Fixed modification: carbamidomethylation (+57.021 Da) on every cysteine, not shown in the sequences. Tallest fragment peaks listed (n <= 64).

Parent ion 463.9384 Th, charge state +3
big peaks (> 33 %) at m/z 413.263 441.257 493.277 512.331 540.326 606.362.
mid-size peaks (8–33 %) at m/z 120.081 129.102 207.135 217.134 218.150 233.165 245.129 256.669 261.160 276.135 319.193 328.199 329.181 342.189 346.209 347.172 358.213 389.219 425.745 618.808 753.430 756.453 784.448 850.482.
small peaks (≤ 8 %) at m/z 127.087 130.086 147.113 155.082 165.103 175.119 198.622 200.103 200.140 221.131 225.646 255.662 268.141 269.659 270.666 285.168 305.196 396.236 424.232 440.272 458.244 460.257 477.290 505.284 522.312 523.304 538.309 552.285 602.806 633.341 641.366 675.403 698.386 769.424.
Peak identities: 147.113: y1 +K; 218.150: y2 +A; 346.209: y3 +Q; 493.277: y4 +F; 606.362: y5 +I; 753.430: y6 +F; 850.482: y7 +P; 425.745: y7 2+; 285.168: b2 +QR; 342.189: b3 +G; 441.257: b4 +V; 221.131: b4 2+; 540.326: b5 +V; 270.666: b5 2+; 319.193: b6 2+ +P; 784.448: b7 +F; 129.102: y1-H2O; 130.086: y1-NH3; 200.140: y2-H2O; 328.199: y3-H2O; 329.181: y3-NH3; 268.141: b2-NH3; 424.232: b4-NH3; 522.312: b5-H2O; 523.304: b5-NH3; 413.263: a4; 512.331: a5; 756.453: a7; 200.103: internal-QA; 217.134: internal-PF-CO; 233.165: internal-FI-CO; 245.129: internal-PF; 261.160: internal-FI; 276.135: internal-FQ; 347.172: internal-FQA; 358.213: internal-PFI; 389.219: internal-IFQ; 460.257: internal-IFQA; 505.284: internal-PFIF; 633.341: internal-PFIFQ; 120.081: Imm-F
Assignment: QRGVVPFIFQAK
Posterior probability: 99%
Molecular formula: C66H104N18O15
Calculated monoisotopic mass: 1388.7929 Da
Bond coverage: 10 of 11
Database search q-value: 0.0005
From protein: Collagen alpha-3(VI) chain (Col6a3, E9PWQ3)
Location: 964-975
Protein's organism: Mus musculus
Neutral mass: 1388.793 Da
Stretches of unproven order: Q1-R2

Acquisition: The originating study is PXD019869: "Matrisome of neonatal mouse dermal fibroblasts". The origin of the sample is Mus musculus. The sample: material: extracellular matrix deposited by neonatal dermal fibroblasts; genotype: wild type; extract: decellularized matrix, urea solubilized, deglycosylated, Lys-C/trypsin digest. Digestion of the proteins employed trypsin. What were the spectra measured on? LTQ Orbitrap Velos.